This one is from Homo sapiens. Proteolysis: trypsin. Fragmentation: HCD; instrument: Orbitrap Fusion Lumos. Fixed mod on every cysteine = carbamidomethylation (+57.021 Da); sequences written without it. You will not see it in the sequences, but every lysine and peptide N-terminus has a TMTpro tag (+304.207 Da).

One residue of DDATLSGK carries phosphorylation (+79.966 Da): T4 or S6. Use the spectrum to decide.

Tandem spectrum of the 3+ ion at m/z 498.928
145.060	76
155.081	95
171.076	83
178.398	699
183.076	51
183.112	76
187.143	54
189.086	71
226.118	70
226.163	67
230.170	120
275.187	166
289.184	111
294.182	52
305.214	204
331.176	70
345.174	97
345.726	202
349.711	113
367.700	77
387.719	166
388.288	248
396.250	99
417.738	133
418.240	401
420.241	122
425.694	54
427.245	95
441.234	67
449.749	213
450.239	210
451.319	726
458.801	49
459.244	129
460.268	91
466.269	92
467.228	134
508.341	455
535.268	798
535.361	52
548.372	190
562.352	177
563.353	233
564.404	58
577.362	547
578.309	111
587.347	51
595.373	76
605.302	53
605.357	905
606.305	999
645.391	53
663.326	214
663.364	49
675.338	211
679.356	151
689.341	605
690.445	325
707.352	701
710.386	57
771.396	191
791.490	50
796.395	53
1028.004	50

It sits on S6: DDATLS[+79.9663]GK. With the modification on S6 there is a fit to y3 at 675.338 and b4 at 707.352; with it on T4 there is not.

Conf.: high, 99%
What each peak is: y1++ at 226.163, y3-H3PO4++ at 289.184, cleaved tag at 305.214, y4-H3PO4++ at 345.726, y5-H3PO4++ at 396.250, b1 at 420.241, y1 at 451.319, precursor-H3PO4+++ at 466.269, y2 at 508.341, b2 at 535.268, y3-H3PO4 at 577.362, a3 at 578.309, b3 at 606.305, y3 at 675.338, a4 at 679.356, b4-H2O at 689.341, y4-H3PO4 at 690.445, b4 at 707.352, y4-NH3 at 771.396, y5-H3PO4 at 791.490